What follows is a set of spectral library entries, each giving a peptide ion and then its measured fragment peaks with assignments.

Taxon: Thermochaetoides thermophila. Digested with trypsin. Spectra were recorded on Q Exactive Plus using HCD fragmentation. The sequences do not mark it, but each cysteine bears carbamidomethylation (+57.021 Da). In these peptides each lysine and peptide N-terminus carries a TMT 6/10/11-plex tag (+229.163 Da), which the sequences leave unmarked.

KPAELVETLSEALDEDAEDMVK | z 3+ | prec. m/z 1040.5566
```
173.468=67.7
230.169=25.6 [whole tag]
245.076=7.0 [internal-DE]
248.180=6.3
288.118=10.8 [internal-SEA]
376.274=65.6 [y1]
396.939=5.5
396.974=4.9
397.004=5.1
428.785=7.5
442.783=25.7 [b4²⁺]
468.731=4.6
475.342=20.8 [y2]
485.327=7.1
485.829=7.3
499.325=28.1 [b5²⁺]
534.862=7.0
535.363=7.5
548.858=39.5 [b6²⁺]
587.427=24.8 [b1]
599.885=6.3
606.383=34.1 [y3]
612.875=4.9
613.380=60.5 [b7²⁺]
613.882=62.5 [b7²⁺ isotope]
626.634=4.9
630.787=5.0
641.892=17.5
649.905=10.9
654.898=63.3 [b8-H2O²⁺]
663.904=100.0 [b8²⁺]
704.873=4.6
706.450=9.7
711.442=32.9 [b9-H2O²⁺]
720.447=37.2 [b9²⁺]
721.404=33.3 [y4]
754.957=41.5 [b10-H2O²⁺]
763.960=39.3 [b10²⁺]
764.463=40.2 [b10²⁺ isotope]
785.957=5.8
814.486=7.5
814.990=10.5
819.477=50.9 [b11-H2O²⁺]
819.980=62.2 [b11-H2O²⁺ isotope]
828.484=43.8 [b11²⁺]
832.435=7.1 [y5-H2O]
850.447=25.4 [y5]
852.452=5.3
854.988=7.8 [b12-H2O²⁺]
864.002=42.7 [b12²⁺]
872.924=5.1
873.213=4.8
884.557=8.6 [b4]
886.574=4.7
892.097=4.9
909.223=4.7
912.040=5.9 [b13-NH3²⁺]
920.537=5.3 [b13²⁺]
921.485=31.2 [y6]
962.522=4.6
976.141=5.1
978.058=21.3 [b14²⁺]
989.121=4.7
997.647=9.8 [b5]
1008.811=6.0
1022.916=4.8
1034.971=6.0
1035.211=5.8
1036.514=27.6 [y7]
1043.075=8.2
1053.946=4.7
1054.080=5.0
1069.848=5.3
1096.710=14.7 [b6]
1100.079=7.5 [b16²⁺]
1136.604=6.9
1147.555=6.2 [y8-H2O]
1148.544=5.8
1165.565=24.0 [y8]
1190.797=4.7
1191.633=6.5
1225.752=22.1 [b7]
1252.521=7.2
1257.653=6.1 [b19²⁺]
1262.570=6.3 [y9-H2O]
1280.586=38.4 [y9]
1304.007=5.3
1326.797=8.5 [b8]
1393.667=23.7 [y10]
1438.210=4.7
1439.881=7.8 [b9]
1464.712=19.1 [y11]
1563.207=4.9
1594.737=5.4
1655.965=4.7 [b11]
1680.786=7.5 [y13]
1795.326=5.6
1931.726=13.1
1935.110=4.6
1950.119=5.5
```
Match probability: 0.99

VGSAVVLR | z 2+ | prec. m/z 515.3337
```
110.071=17.3
112.087=8.9 [imm(R-NH3)]
115.086=4.9
116.070=4.8
120.081=5.9
136.075=3.9
155.081=3.4
156.113=5.0
158.092=14.9 [y1-NH3]
173.149=4.6
173.464=9.3
175.119=80.4 [y1]
176.159=4.0
185.164=3.7
186.153=4.6
188.159=3.9
213.160=3.7
215.113=4.6
229.166=4.9
230.170=100.0 [whole tag]
246.155=7.7
248.180=32.5
255.145=23.8
271.176=15.9 [y2-NH3]
272.170=4.9
287.171=3.7
288.202=5.1 [y2]
301.243=16.8 [a1]
312.166=34.3
315.166=3.9 [internal-GSAV]
315.258=22.4
329.192=6.4
329.238=18.0 [b1]
331.216=6.8
343.253=32.1
359.212=14.9
365.238=3.6
370.245=6.0 [y3-NH3]
376.275=30.4
386.262=4.5 [b2]
396.712=4.7
411.232=4.7
414.234=3.3
428.260=4.5
444.265=5.5
447.312=4.0
462.225=4.3
469.747=4.8
470.247=4.9
473.293=7.7 [b3]
484.801=3.5
490.253=25.1
491.300=10.1
493.301=3.1
494.788=9.4
504.336=3.2
506.335=7.0 [parent-H2O²⁺]
506.795=8.2
519.782=5.0
541.348=5.6
544.328=37.9 [b4]
547.340=5.6
575.342=10.7
584.006=3.2
584.345=3.1
602.337=3.6
603.337=60.6
609.330=3.3
615.404=7.4 [a5]
634.027=3.2
634.362=4.5
634.692=5.3
635.031=3.4
637.304=3.5
642.397=5.8
643.397=84.6 [b5]
648.387=6.0
649.368=8.8
654.398=4.5
672.385=25.2
674.410=7.8
686.422=3.6
687.423=65.0
701.431=47.1 [y7]
702.402=46.4
714.472=5.9 [a6]
741.467=3.1
742.466=73.3 [b6]
759.426=44.8
784.474=5.2
800.500=23.8
801.429=14.5
855.554=18.3 [b7]
857.524=6.7
871.538=20.9
872.541=63.1
873.465=56.2
874.548=54.6
875.471=36.5
875.546=91.1
```
Match probability: 0.99

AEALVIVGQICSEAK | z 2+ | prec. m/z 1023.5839
```
101.071=1.8 [imm(Q)]
110.071=3.3
113.731=3.8
113.736=1.8
113.787=4.7
113.792=1.7
113.842=3.4
120.080=1.8
124.620=1.8
136.075=4.0
138.055=4.9
159.091=1.9
173.149=3.2
173.465=19.1
173.474=3.8
175.118=4.1
175.156=1.9
186.153=2.1
188.159=3.1
204.086=2.2
230.170=42.4 [whole tag]
248.180=8.2
273.211=5.3 [a1]
281.124=1.8
285.154=1.9 [internal-VGQ]
299.134=3.0
301.206=13.7 [b1]
331.216=2.1
343.254=1.8
376.275=31.5 [y1]
402.253=7.2 [a2]
414.198=2.9
430.249=32.8 [b2]
444.300=2.0
447.311=23.5 [y2]
473.291=7.5 [a3]
473.328=2.6
477.322=4.6
501.286=48.1 [b3]
573.345=2.0
576.354=7.3 [y3]
586.376=13.0 [a4]
613.370=2.6
614.370=84.5 [b4]
663.386=14.0 [y4]
685.442=7.1 [a5]
702.389=3.9
712.451=5.7
713.438=100.0 [b5]
718.917=4.9
773.422=11.1
788.449=1.8
798.526=4.9 [a6]
823.417=32.7 [y5]
825.524=1.9
826.523=67.6 [b6]
873.462=3.1
884.455=1.7
886.505=7.6
889.498=5.0
897.598=2.3 [a7]
925.591=35.8 [b7]
936.501=18.9 [y6]
952.456=2.1
960.572=3.2
982.610=8.9 [b8]
988.566=9.0
999.639=4.2
1014.576=14.4 [parent-H2O²⁺]
1015.575=16.6
1040.631=1.7
1041.632=2.5
1046.542=1.9 [y7-H2O]
1047.538=3.4 [y7-NH3]
1064.559=11.4 [y7]
1077.595=1.8
1103.570=2.3 [y8-H2O]
1104.563=4.3 [y8-NH3]
1110.669=12.2 [b9]
1120.583=1.7
1121.581=60.9 [y8]
1145.604=2.0
1202.628=1.9 [y9-H2O]
1203.632=2.6 [y9-NH3]
1211.739=3.2
1220.648=42.8 [y9]
1223.752=5.8 [b10]
1261.670=3.9
1266.652=1.9
1333.730=37.1 [y10]
1383.781=2.1 [b11]
1431.711=1.8
1432.804=18.1 [y11]
1545.888=6.2 [y12]
1599.860=3.5 [b13]
1616.923=4.2 [y13]
1890.022=1.9
1891.056=1.7
1928.764=2.2
1931.748=2.0
```
Match probability: 0.99

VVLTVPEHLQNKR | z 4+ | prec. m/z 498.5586
```
110.071=3.4 [imm(H)]
173.128=1.4
173.465=2.4
175.119=2.7 [y1]
199.107=2.9 [internal-PE-CO]
227.102=1.6 [internal-PE]
230.169=2.7 [whole tag]
248.180=1.0
298.719=1.3
301.243=1.3 [a1]
312.717=2.4
321.722=1.3
329.237=7.3 [b1]
342.211=5.7 [y6³⁺]
348.253=1.1
364.160=2.0 [internal-PEH]
387.742=1.9 [y4²⁺]
405.569=1.1
417.576=16.2 [y8³⁺]
428.306=17.7 [b2]
444.284=6.5 [y5²⁺]
504.298=2.0 [y6-NH3²⁺]
512.813=23.6 [y6²⁺]
513.391=1.5 [a3]
522.327=1.3
541.390=24.4 [b3]
568.329=2.5 [y7-H2O²⁺]
577.334=15.2 [y7²⁺]
582.326=2.1
598.408=5.0
607.852=1.3
614.442=2.7 [a4]
616.856=1.9 [y8-H2O²⁺]
617.348=6.4 [y8-NH3²⁺]
623.426=1.1
624.427=24.8 [b4-H2O]
625.360=4.8
625.860=100.0 [y8²⁺]
629.392=1.1 [y3-NH3]
641.434=1.7
642.437=39.0 [b4]
675.394=4.0 [y9²⁺]
713.510=1.3 [a5]
723.495=4.4 [b5-H2O]
725.920=3.1 [y10²⁺]
741.505=5.0 [b5]
757.452=1.8 [y4-NH3]
774.478=2.0 [y4]
870.528=1.0 [y5-NH3]
887.564=1.7 [y5]
1076.586=1.0
1092.592=1.2
1093.590=5.2
1094.592=5.5
```
Match probability: 0.99